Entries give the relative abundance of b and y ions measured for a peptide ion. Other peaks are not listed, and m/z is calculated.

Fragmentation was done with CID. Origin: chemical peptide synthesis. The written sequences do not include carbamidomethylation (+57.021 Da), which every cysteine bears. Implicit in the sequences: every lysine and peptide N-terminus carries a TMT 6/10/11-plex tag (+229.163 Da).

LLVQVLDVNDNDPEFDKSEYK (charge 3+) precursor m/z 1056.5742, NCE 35
343.25	30	b1+
376.28	30	y1+
456.34	60	b2+
539.34	50	y2+
555.41	70	b3+
556.84	320	y5++
614.35	10	y6++
668.38	10	y3+
683.47	90	b4+
687.89	100	y7++
755.41	30	y4+
782.53	100	b5+
800.93	999	y9++
858.45	20	y10++
895.62	70	b6+
915.47	210	y11++
972.98	20	y12++
1010.64	150	b7+
1030.00	40	y13++
1079.54	140	y14++
1109.71	70	b8+
1112.67	50	y5+
1137.05	70	y15++
1193.59	100	y16++
1207.15	20	b17++
1223.76	20	b9+
1227.70	10	y6+
1243.13	60	y17++
1307.16	50	y18++
1315.19	40	b19++
1338.78	100	b10+
1356.69	30	y19++
1374.77	20	y7+
1396.72	30	b20++
1413.23	70	y20++
1452.83	10	b11+
1567.85	370	b12+
1600.86	70	y9+

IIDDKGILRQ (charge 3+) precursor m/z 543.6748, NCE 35
343.25	89	b1+
416.26	15	y3+
456.34	60	b2+
472.32	805	y6++
522.33	89	b5++
529.35	641	y4+
529.83	999	y7++
550.84	134	b6++
571.37	552	b3+
586.37	30	y5+
587.34	60	y8++
607.38	418	b7++
643.89	268	y9++
663.92	239	b8++
686.39	492	b4+
741.97	15	b9++

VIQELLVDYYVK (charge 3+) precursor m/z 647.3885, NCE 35
376.28	999	y1+
401.24	26	y4++
442.32	13	b2+
458.75	26	y5++
475.34	897	y2+
508.29	38	y6++
570.38	167	b3+
621.37	26	y8++
699.42	26	b4+
801.47	77	y4+
812.51	128	b5+
916.50	128	y5+
925.59	64	b6+
1015.57	26	y6+
1024.66	77	b7+
1139.69	141	b8+
1302.75	26	b9+

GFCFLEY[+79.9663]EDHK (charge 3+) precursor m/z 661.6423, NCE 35
257.17	120	y2++
287.19	20	b1+
314.68	100	y3++
376.28	729	y1+
379.21	30	y4++
434.26	50	b2+
500.72	230	y5++
513.33	220	y2+
565.24	80	y6++
594.29	150	b3+
621.78	290	y7++
628.36	999	y3+
695.32	40	y8++
741.36	280	b4+
757.40	80	y4+
775.33	40	y9++
804.33	260	b10++
848.87	50	y10++
854.44	270	b5+
983.49	310	b6+
1000.43	60	y5+
1129.48	20	y6+
1226.52	30	b7+
1355.56	30	b8+
1470.58	90	b9+

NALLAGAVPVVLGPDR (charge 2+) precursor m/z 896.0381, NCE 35
344.21	270	b1+
387.20	190	y3+
415.25	480	b2+
444.22	100	y4+
511.80	30	y10++
528.33	839	b3+
540.31	30	y11++
557.30	100	y5+
641.42	839	b4+
656.37	80	y6+
712.46	639	b5+
755.44	20	y7+
769.48	280	b6+
840.51	569	b7+
852.49	849	y8+
939.58	799	b8+
951.56	310	y9+
1022.60	200	y10+
1079.62	949	y11+
1135.70	70	b10+
1150.66	999	y12+
1234.77	80	b11+
1263.74	699	y13+
1347.86	70	b12+
1376.83	280	y14+
1404.88	30	b13+
1447.86	160	y15+
1616.96	100	b15+